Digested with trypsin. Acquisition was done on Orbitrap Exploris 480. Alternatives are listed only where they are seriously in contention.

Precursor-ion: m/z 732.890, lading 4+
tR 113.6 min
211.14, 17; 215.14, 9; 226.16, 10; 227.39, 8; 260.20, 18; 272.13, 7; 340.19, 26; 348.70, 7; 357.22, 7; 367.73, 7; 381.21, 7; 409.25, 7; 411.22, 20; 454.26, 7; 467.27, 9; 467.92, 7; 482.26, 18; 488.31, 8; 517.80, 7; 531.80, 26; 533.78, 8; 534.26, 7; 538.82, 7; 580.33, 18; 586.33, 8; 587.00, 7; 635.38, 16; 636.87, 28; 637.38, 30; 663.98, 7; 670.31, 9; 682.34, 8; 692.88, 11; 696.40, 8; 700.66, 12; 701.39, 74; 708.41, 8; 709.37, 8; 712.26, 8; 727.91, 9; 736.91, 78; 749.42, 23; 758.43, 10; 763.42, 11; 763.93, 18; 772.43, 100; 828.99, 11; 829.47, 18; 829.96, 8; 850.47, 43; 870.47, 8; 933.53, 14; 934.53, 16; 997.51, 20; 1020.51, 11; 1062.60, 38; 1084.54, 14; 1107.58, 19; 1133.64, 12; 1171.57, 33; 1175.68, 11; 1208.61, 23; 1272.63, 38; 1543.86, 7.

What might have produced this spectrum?
KPKPSPVQAEPLEAAITSSM[Oxidation]TNFDILK (99%)

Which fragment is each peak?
{"PL internal": 211.14, "IT internal": 215.14, "b2": 226.16, "y2": 260.20, "EPL internal": 340.19, "AAIT internal": 357.22, "b7++": 367.73, "PSPV internal": 381.21, "AEPL internal": 411.22, "b9++": 467.27, "b13+++": 467.92, "PLEAA internal": 482.26, "y4": 488.31, "b10++": 531.80, "y9-H2O++": 533.78, "y9-NH3++": 534.26, "b11++": 580.33, "b6": 635.38, "b12++": 636.87, "b12++ iso1": 637.38, "b13-NH3++": 692.88, "b13++": 701.39, "b14-H2O++": 727.91, "b14++": 736.91, "y6": 749.42, "b15-H2O++": 763.42, "b15-NH3++": 763.93, "b15++": 772.43, "b16++": 828.99, "y7": 850.47, "b17-H2O++": 870.47, "b9": 933.53, "y8": 997.51, "b10": 1062.60, "y9": 1084.54, "y10": 1171.57, "y11-CH4SO": 1208.61, "y11": 1272.63, "b15": 1543.86}